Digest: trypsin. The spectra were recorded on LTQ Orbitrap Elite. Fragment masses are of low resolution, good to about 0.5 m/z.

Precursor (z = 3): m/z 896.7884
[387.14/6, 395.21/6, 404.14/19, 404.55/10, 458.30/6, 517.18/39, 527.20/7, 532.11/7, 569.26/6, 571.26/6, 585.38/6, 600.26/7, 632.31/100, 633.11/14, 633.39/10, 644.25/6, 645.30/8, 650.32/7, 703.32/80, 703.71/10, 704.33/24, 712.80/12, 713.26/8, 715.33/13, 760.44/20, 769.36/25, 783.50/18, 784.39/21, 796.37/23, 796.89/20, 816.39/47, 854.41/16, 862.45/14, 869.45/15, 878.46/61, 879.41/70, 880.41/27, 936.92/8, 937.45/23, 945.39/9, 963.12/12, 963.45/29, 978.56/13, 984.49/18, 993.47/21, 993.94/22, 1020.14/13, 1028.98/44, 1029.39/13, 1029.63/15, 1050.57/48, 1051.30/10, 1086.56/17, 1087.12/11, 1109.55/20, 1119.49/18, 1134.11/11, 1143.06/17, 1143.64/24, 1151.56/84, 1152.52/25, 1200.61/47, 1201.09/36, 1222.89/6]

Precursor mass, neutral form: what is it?
2687.343 Da, obtained as 3 × (m/z − 1.00728).

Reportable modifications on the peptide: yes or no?
Yes. Present: oxidation on M18.

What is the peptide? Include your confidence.
GIIRPGSLDAEIDSLTSM(ox)LADLDGGR, 99%

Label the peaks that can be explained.
ion	m/z
y4	404.14
y5 +L	517.18
y6 +D	632.31
y7 +A	703.32
y8 +L	816.39
y9 +M(ox)	963.45
y10 +S	1050.57
y11 +T	1151.56
b11	1109.55
b14²⁺ +IDS	712.80
b15²⁺ +L	769.36
b18²⁺ +TSM(ox)	937.45
b19²⁺ +L	993.47
b20²⁺ +A	1028.98
b21²⁺ +D	1086.56
b22²⁺ +L	1143.06
b23²⁺ +D	1200.61
y4-NH3	387.14
y9-H2O	945.39
b15-H2O²⁺	760.44
b19-H2O²⁺	984.49
b20-H2O²⁺	1020.14
b22-H2O²⁺	1134.11
y6 iso1	633.11
y11 iso1	1152.52

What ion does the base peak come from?
m/z 632.31 is due to y6, that is, the last 6 residues (DLDGGR), charge 1+.

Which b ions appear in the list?
b11, b14, b15, b18, b19, b20, b21, b22 and b23.

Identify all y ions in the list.
y4, y5, y6, y7, y8, y9, y10 and y11.

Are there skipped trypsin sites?
None were missed.